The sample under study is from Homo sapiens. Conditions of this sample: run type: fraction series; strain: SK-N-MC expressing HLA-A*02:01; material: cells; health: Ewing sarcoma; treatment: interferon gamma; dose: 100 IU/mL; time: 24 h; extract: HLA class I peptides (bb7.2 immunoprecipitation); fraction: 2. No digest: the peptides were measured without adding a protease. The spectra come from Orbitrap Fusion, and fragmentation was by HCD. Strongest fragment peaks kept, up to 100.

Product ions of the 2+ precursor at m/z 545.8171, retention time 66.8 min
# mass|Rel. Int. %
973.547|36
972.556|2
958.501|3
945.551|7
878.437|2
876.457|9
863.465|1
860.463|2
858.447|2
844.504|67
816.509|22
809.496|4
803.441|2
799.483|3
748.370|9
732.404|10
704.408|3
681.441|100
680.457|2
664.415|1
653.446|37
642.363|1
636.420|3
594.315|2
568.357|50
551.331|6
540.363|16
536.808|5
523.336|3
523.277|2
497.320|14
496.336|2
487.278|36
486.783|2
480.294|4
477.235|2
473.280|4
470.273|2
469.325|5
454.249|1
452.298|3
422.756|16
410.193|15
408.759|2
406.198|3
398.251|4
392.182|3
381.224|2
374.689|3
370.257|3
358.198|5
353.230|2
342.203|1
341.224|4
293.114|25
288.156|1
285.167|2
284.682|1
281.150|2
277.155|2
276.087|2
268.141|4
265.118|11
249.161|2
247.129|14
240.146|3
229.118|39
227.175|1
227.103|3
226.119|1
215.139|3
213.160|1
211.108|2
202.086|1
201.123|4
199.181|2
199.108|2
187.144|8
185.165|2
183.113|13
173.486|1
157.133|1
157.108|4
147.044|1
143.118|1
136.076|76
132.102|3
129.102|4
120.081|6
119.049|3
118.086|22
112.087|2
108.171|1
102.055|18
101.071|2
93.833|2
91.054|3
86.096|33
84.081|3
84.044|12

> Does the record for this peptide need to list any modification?
No, none to report.

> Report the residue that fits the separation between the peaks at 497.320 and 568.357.
Observed 71.037, residue mass 71.037, matched to alanine (A).

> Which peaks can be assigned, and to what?
118.086	y1
247.129	y2
410.193	y3
523.277	y4
594.315	y5
285.167	b2
398.251	b3
497.320	b4
249.161	b4^2
568.357	b5
284.682	b5^2
681.441	b6
341.224	b6^2
844.504	b7
422.756	b7^2
973.547	b8
487.278	b8^2
229.118	y2-H2O
392.182	y3-H2O
268.141	b2-NH3
381.224	b3-NH3
480.294	b4-NH3
551.331	b5-NH3
664.415	b6-NH3
370.257	a3
469.325	a4
540.363	a5
653.446	a6
816.509	a7
945.551	a8
536.808	prec-H2O^2
185.165	int LV-CO
213.160	int LV
265.118	int YE-CO
277.155	int IY
293.114	int YE
406.198	int IYE
477.235	int AIYE
84.044	Imm-E-H2O
86.096	Imm-L/I
101.071	Imm-Q
102.055	Imm-E
112.087	Imm-R-NH3
136.076	Imm-Y

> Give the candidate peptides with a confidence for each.
RQLVAIYEV, 99%

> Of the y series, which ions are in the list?
y1, y2, y3, y4 and y5.